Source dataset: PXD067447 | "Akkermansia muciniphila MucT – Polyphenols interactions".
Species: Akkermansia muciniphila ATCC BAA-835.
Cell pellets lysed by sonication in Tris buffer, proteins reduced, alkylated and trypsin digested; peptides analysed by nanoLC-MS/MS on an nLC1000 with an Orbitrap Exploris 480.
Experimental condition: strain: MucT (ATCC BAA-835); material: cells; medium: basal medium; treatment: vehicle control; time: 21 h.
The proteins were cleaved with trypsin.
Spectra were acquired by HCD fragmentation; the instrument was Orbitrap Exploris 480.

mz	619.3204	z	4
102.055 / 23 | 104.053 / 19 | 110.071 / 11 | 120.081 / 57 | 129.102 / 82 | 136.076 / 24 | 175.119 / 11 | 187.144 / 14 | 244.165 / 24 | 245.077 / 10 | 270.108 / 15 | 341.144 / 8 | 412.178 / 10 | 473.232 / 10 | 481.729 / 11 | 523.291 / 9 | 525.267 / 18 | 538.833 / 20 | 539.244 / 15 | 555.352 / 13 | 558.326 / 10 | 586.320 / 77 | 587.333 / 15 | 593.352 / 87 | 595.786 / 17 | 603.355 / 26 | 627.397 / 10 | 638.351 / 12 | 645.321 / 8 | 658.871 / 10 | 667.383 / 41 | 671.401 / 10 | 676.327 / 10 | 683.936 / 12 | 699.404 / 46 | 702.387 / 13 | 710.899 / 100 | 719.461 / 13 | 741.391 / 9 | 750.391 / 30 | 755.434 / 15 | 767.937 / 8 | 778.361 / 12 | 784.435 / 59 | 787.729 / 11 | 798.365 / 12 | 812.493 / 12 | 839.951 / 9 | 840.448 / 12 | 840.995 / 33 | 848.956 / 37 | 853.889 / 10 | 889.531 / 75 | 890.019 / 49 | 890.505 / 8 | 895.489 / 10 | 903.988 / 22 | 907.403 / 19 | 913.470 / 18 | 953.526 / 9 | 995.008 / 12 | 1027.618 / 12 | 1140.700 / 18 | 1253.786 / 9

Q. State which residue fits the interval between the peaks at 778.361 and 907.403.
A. The gap equals 129.042 and corresponds to glutamate (E), which has a residue mass of 129.043.

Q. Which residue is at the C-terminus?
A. R, that is, arginine.

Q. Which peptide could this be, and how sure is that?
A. LKDEYEEFSQEYRVKELLR
Conf.: confident

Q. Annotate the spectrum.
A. imm. E (102.055), imm. F (120.081), imm. Y (136.076), y1 (175.119), y12³⁺ (523.291), y8²⁺ (538.833), y9²⁺ (603.355), y10-NH3²⁺ (658.871), y10²⁺ (667.383), y11-NH3²⁺ (702.387), y11²⁺ (710.899), b6 (778.361), y12²⁺ (784.435), y18³⁺ (787.729), y13-H2O²⁺ (839.951), y13-NH3²⁺ (840.448), y13²⁺ (848.956), b7 (907.403), y14²⁺ (913.470), y15²⁺ (995.008)
Looks chimeric with: KEGTGILPGDAALIIDTKKPTLPK, 4+, precursor 619.87. Ions: y2 (244.165), b5 (473.232), y5 (555.352), b6 (586.320), b7 (699.404), y9 (1027.618), y10 (1140.700), y11 (1253.786)